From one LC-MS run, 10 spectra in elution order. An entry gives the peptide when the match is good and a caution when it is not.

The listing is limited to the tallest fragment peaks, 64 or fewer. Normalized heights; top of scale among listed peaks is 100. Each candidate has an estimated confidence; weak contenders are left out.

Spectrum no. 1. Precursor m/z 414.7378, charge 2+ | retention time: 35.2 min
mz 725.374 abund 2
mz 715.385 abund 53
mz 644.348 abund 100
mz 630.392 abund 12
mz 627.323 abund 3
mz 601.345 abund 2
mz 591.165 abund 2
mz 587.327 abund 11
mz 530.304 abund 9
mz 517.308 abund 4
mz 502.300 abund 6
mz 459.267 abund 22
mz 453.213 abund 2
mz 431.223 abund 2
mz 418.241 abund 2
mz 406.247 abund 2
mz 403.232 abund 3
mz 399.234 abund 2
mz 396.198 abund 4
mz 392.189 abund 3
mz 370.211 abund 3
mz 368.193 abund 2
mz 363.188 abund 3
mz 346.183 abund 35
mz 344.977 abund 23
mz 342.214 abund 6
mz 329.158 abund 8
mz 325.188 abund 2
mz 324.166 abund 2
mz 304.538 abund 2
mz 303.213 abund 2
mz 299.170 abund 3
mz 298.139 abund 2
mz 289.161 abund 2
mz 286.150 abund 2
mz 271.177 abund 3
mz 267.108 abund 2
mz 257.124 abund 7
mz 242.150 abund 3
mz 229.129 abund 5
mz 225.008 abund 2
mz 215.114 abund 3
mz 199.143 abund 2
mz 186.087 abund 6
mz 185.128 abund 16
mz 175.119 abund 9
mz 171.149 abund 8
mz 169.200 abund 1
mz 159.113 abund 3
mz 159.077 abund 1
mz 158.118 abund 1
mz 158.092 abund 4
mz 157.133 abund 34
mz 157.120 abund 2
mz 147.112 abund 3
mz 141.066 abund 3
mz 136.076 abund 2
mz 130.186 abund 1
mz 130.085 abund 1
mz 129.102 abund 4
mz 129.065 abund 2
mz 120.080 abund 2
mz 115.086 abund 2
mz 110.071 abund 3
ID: LAGAGVNAR
Confidence: medium
Next best: LAGGAVNAR, very low
Two adjacent residues could be the other way round.
Ion assignments, taking the likeliest candidate: y1 175.119, y4 459.267, y6 587.327, y7 644.348, y8 715.385, b2 185.128, b3 242.150, b5 370.211, y1-NH3 158.092, y2-NH3 229.129, y7-NH3 627.323, a2 157.133, a5 342.214, int(AG) 129.065, int(NA) 186.087, int(AGAG) 257.124

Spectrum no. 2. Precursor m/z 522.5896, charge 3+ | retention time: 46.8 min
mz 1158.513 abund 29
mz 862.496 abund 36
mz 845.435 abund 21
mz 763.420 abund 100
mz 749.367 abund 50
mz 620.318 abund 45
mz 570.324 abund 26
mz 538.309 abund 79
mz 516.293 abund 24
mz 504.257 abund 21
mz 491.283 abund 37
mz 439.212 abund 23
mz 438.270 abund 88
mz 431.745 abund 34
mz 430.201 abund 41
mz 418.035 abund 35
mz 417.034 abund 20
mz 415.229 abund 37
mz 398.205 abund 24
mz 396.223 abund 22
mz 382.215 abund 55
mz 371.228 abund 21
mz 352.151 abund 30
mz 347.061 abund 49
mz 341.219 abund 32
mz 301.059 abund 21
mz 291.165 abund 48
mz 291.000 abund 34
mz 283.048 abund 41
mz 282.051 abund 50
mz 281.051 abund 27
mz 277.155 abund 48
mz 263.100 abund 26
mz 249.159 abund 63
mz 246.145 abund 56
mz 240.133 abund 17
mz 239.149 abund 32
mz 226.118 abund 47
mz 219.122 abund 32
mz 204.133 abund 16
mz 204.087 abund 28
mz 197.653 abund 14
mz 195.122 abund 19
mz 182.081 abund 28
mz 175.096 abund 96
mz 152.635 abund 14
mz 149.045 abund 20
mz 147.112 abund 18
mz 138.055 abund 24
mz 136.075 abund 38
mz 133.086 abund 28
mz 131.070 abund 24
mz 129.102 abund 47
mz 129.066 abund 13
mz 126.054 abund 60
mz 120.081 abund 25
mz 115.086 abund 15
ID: TKDELTEEESLSGK
Confidence: fairly high
Formula: C64H108N16O29
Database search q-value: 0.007
Order not shown by the fragments: T1-E7, S10-L11
Ion assignments: y1 147.112, y2 204.133, y3 291.165, y5 491.283, y5^2+ 246.145, y6 620.318, y7 749.367, y1-H2O 129.102

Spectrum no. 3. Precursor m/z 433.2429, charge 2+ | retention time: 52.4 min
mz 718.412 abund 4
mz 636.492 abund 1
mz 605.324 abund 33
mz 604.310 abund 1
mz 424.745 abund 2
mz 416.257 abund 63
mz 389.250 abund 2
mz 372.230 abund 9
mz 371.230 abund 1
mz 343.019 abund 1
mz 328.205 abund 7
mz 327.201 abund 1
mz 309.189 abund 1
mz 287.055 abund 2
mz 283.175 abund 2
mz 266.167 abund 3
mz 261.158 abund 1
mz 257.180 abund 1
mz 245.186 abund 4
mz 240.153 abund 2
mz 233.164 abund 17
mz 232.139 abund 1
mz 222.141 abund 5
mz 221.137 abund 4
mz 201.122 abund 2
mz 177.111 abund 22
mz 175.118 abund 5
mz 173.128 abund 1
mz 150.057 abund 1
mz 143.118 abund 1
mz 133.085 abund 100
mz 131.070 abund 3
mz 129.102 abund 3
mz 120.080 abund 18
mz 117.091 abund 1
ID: FLSEKNK
Confidence: low
Ion assignments: y3 389.250, y6 718.412, b2 261.158, b5 605.324, y1-H2O 129.102, y3-NH3 372.230, a2 233.164, Imm-F 120.080

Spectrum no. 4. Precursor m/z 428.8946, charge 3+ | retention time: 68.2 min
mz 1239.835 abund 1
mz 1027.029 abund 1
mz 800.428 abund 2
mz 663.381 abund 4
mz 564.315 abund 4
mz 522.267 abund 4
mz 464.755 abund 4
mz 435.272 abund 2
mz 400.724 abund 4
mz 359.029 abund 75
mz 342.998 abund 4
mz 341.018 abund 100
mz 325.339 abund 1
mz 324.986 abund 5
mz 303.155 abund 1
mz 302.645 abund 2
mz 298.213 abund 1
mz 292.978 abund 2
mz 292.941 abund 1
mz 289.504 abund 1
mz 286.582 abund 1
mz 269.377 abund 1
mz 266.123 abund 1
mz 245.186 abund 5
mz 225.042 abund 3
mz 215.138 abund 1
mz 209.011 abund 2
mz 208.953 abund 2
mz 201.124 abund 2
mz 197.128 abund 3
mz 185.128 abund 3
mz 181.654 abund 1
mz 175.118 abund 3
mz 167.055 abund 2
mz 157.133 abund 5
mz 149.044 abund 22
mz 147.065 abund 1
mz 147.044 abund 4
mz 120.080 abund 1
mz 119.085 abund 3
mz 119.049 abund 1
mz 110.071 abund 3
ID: QLDGAHVEFLR
Confidence: fairly high
Formula: C57H89N17O17
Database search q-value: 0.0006
Order not shown by the fragments: Q1-L2, G4-A5, F9-L10
Ion assignments: y1 175.118, y3 435.272, y4 564.315, y5 663.381, y6^2+ 400.724, y8^2+ 464.755, y9^2+ 522.267, b6-H2O^2+ 302.645, Imm-H 110.071, Imm-F 120.080

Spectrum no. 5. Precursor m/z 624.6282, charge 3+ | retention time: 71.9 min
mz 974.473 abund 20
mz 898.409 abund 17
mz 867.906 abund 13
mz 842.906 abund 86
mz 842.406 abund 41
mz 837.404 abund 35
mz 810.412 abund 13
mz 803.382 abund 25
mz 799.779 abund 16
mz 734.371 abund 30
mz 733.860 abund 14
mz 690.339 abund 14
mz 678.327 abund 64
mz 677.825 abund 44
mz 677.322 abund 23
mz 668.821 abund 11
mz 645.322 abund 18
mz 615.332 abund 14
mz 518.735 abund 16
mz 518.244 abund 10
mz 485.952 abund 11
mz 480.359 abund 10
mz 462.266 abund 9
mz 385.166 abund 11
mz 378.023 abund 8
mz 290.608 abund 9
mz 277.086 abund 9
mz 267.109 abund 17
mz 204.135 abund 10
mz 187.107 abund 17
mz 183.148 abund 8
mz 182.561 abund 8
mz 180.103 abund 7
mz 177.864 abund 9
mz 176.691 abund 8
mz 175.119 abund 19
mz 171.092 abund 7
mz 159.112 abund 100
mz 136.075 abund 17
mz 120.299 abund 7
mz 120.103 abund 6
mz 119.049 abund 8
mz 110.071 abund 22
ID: HEGATVTMAHFESAIDR
Confidence: fairly high
Formula: C79H122N24O27S
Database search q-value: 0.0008
Order not shown by the fragments: G3-A9, E12-D16
Ion assignments: y1 175.119, y6 690.339, y7 837.404, y8 974.473, y15^2+ 803.382, y16^2+ 867.906, b2 267.109, b9 898.409, b10^2+ 518.244, b7-H2O 678.327, Imm-H 110.071

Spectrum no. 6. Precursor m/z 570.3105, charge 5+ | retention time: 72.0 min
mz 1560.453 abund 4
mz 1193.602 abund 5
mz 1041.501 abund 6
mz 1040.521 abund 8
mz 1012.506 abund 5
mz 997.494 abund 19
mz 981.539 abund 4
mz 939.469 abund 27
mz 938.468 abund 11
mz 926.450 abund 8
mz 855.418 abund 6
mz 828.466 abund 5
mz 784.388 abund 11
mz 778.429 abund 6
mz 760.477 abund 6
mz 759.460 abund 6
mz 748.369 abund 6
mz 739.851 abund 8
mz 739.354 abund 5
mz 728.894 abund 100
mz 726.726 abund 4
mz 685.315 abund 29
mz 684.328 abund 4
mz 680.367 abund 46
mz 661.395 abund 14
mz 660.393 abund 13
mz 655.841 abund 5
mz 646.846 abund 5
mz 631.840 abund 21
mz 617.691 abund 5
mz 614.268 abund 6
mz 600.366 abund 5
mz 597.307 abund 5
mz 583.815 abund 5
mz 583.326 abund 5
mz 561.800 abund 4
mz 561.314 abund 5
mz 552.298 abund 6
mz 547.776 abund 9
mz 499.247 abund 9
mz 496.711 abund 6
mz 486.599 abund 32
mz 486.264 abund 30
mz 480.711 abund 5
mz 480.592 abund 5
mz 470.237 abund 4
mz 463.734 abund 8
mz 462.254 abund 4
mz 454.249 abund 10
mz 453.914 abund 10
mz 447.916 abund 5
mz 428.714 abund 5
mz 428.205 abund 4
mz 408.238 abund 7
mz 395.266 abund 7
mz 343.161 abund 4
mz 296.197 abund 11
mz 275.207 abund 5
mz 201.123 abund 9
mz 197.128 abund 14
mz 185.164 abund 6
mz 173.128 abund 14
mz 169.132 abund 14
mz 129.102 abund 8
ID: KPEDGSAVAAAPVVVPPPVEEAHPVEKK
Confidence: high
Formula: C128H207N33O40
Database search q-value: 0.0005
Order not shown by the fragments: K1-A7, P18-H23, P24-E26
Ion assignments: y2 275.207, y5 600.366, y11^2+ 631.840, y12^2+ 680.367, y12^3+ 453.914, y13^2+ 728.894, y13^3+ 486.264, y14^2+ 778.429, y17^3+ 617.691, b7 685.315, b7^2+ 343.161, b8 784.388, b9 855.418, b10 926.450, b10^2+ 463.734, b11 997.494, b11^2+ 499.247, b12^2+ 547.776, b13 1193.602, b13^2+ 597.307, b14^2+ 646.846, y1-H2O 129.102, int(PV-CO) 169.132, int(PV) 197.128, int(PVV) 296.197, int(PVVV) 395.266, y12^3+ iso1 454.249, y13^3+ iso1 486.599

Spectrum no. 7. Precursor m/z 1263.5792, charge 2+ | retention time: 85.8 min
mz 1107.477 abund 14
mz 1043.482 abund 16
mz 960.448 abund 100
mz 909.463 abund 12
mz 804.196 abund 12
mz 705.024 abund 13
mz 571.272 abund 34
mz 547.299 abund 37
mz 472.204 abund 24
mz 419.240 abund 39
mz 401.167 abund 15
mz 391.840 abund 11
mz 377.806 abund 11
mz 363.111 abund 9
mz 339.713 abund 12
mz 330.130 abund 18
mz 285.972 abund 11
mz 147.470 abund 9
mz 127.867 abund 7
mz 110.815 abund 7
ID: AAAEEVLQNYSGSVM(+15.99)PNSDQPFR
Confidence: fairly high
Formula: C107H164N30O39S
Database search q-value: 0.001
Order not shown by the fragments: A1-E5, L7-M15, P16-D19, P21-R23
Ion assignments: y3 419.240, y4 547.299, y8 960.448, b5 472.204, b6 571.272, int(AEE) 330.130, int(AAEE) 401.167

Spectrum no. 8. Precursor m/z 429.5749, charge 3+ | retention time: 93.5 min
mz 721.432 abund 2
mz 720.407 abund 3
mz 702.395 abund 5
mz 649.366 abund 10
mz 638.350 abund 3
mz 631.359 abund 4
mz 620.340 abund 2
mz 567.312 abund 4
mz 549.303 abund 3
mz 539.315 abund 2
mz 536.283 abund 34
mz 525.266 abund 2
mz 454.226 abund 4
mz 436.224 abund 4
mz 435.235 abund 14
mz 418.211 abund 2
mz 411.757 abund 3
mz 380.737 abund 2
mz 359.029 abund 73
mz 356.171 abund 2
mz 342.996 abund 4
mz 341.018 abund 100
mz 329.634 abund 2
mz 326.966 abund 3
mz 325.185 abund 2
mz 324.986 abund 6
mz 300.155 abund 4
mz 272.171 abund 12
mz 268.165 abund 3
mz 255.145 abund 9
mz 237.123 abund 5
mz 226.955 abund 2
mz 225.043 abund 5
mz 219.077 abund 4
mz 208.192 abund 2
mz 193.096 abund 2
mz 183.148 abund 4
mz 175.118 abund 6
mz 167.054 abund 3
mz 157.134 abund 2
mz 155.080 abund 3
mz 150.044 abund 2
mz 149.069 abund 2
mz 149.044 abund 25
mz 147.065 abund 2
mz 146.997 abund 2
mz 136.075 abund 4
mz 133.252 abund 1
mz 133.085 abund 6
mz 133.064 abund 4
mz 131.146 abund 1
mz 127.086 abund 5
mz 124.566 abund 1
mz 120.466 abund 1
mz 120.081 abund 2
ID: GPLGELALTYPR
Confidence: high
Formula: C59H95N15O17
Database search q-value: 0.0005
Order not shown by the fragments: G1-P2
Ion assignments: y1 175.118, y2 272.171, y3 435.235, y4 536.283, y5 649.366, y6 720.407, b2 155.080, b3 268.165, b4 325.185, b5 454.226, b6 567.312, b7 638.350, y2-NH3 255.145, y3-NH3 418.211, y5-H2O 631.359, y6-H2O 702.395, b6-H2O 549.303, b7-H2O 620.340, a2 127.086, a6 539.315, int(LGE) 300.155, Imm-Y 136.075

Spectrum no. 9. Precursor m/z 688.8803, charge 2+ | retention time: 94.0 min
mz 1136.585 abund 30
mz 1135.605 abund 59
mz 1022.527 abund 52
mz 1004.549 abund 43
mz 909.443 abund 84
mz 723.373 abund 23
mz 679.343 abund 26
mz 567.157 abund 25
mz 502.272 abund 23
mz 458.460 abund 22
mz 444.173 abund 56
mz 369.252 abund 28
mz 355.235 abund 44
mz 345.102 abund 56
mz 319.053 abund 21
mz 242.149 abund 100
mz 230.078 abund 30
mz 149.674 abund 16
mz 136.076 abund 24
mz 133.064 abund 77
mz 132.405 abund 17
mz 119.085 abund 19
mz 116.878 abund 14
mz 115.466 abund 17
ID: LQLLGESNFISR
Confidence: fairly high
Formula: C61H101N17O19
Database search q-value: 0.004
Order not shown by the fragments: L1-Q2, G5-E6, S7-R12
Ion assignments: y6 723.373, y8 909.443, y9 1022.527, y10 1135.605, b2 242.149, b3 355.235

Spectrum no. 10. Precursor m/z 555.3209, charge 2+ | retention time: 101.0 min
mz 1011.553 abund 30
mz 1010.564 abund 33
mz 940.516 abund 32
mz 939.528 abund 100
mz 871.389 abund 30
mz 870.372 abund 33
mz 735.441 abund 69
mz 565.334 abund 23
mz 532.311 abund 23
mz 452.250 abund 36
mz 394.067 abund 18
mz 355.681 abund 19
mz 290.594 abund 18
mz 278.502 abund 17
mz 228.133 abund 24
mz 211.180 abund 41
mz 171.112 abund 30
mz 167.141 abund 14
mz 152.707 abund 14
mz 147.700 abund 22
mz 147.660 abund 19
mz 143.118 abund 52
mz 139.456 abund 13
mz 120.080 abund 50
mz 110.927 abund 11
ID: VAGFGLISFAK
Confidence: high
Formula: C54H84N12O13
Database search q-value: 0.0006
Order not shown by the fragments: G5-L6, S8-K11
Ion assignments: y4 452.250, y5 565.334, y7 735.441, y9 939.528, y10 1010.564, b2 171.112, b3 228.133, a2 143.118, Imm-F 120.080

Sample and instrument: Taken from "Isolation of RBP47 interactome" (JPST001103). Taxon: Arabidopsis thaliana. Sample conditions: material: leaf; extract: anti-GFP immunoprecipitate, on-bead tryptic digest. Proteins were cut into peptides with trypsin. Measurements were performed with LTQ Orbitrap as the instrument.